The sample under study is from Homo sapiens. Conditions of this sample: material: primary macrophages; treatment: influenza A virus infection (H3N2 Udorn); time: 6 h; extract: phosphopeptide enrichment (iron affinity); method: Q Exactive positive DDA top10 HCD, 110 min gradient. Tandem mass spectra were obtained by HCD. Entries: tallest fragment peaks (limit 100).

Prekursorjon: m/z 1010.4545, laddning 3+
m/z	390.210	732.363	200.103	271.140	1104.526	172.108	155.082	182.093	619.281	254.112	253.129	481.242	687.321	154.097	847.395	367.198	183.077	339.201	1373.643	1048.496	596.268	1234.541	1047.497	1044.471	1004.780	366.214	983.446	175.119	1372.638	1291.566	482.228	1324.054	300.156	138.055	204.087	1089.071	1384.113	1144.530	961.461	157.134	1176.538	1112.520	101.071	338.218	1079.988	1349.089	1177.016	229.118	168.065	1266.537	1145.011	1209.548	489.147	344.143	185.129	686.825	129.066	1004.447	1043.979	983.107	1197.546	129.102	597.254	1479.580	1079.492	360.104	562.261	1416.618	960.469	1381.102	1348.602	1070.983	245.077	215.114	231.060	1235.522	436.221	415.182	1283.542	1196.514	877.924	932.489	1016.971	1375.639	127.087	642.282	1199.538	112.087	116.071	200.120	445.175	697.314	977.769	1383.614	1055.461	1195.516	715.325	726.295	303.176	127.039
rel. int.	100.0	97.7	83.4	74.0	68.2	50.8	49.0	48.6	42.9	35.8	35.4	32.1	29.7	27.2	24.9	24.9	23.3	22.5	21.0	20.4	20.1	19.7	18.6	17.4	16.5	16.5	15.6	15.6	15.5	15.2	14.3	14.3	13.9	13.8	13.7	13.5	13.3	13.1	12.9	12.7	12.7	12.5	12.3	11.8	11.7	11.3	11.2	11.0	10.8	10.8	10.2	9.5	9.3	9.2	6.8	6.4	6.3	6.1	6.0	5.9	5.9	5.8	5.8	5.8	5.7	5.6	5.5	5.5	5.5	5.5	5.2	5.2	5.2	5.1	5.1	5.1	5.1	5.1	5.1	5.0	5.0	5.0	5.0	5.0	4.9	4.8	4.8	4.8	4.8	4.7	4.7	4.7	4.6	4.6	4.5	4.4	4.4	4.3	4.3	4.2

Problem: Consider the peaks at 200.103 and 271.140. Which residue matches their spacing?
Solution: The spacing of 71.037 matches alanine (A), whose residue mass is 71.037.

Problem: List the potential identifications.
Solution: QAALDDEEAGGRPAM(ox)EPGNGSLDLGGDSAGR
Estimated confidence: secure

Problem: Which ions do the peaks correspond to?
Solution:
101.071 → a1
112.087 → immonium R-NH3
127.087 → int. PG-CO
129.066 → int. AG
155.082 → int. PG
157.134 → int. AL-CO
172.108 → a2
175.119 → y1
182.093 → b2-H2O
183.077 → b2-NH3
185.129 → int. AL
200.103 → b2
215.114 → y2-NH3
229.118 → int. LD
231.060 → int. DD
245.077 → int. DE
253.129 → b3-H2O
254.112 → b3-NH3
271.140 → b3
300.156 → int. ALD
303.176 → y3
344.143 → int. LDD
360.104 → int. DDE
366.214 → b4-H2O
367.198 → b4-NH3
390.210 → y4
415.182 → int. ALDD
445.175 → int. PAM(ox)E
481.242 → b5-H2O
482.228 → b5-NH3
489.147 → int. DDEE
562.261 → y6
596.268 → b6-H2O
597.254 → b6-NH3
619.281 → y7
686.825 → y15++
715.325 → y8-NH3
726.295 → b7-NH3
732.363 → y8
847.395 → y9
960.469 → y10
1004.447 → parent-H2O+++
1004.780 → parent-NH3+++
1043.979 → y22++
1047.497 → y11
1048.496 → y11 13C
1070.983 → y23-NH3++
1079.492 → y23++
1079.988 → y23++ 13C
1104.526 → y12
1195.516 → b12-H2O
1196.514 → b12-NH3
1197.546 → b24-NH3++
1199.538 → y25-H2O++
1234.541 → b25++
1372.638 → y15
1373.643 → y15 13C